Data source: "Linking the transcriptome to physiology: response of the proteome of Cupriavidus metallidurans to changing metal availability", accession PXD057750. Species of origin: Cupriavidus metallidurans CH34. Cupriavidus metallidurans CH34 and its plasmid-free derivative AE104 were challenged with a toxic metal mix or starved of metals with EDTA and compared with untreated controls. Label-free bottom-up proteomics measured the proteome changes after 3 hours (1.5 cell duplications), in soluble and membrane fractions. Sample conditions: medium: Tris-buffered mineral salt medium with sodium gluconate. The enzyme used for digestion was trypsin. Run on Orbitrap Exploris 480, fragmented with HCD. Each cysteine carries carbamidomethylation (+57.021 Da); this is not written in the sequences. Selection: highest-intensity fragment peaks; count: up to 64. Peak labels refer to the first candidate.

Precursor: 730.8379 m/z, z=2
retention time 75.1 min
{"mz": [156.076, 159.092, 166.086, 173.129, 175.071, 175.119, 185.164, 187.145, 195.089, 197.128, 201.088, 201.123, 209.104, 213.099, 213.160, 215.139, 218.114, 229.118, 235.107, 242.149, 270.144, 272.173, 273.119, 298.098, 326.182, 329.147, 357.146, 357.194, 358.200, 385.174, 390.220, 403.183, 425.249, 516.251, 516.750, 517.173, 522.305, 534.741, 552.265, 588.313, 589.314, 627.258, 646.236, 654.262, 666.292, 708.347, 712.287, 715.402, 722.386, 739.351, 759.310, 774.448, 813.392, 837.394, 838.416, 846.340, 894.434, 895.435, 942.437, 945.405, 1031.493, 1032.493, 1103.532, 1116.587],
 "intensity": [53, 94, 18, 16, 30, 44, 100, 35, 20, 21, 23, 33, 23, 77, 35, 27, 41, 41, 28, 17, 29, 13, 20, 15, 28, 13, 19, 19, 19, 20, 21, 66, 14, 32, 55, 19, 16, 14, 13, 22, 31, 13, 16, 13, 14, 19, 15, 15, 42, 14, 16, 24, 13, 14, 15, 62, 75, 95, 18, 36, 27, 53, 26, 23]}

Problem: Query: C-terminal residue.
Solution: S, serine.

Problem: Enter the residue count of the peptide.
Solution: Residues: 13.

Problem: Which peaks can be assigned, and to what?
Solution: 403.183 = b4 | 846.340 = y7 | 945.405 = y8 | 175.071 = b2 | 270.144 = b3-18 | 385.174 = b4-18 | 517.173 = y4 | 357.146 = y3 | 646.236 = y5 | 759.310 = y6

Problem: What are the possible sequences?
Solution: SSIDIVSLECHNS
Probability correct: 99%
Not ruled out: n/a

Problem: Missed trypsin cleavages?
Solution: Missed sites: 0.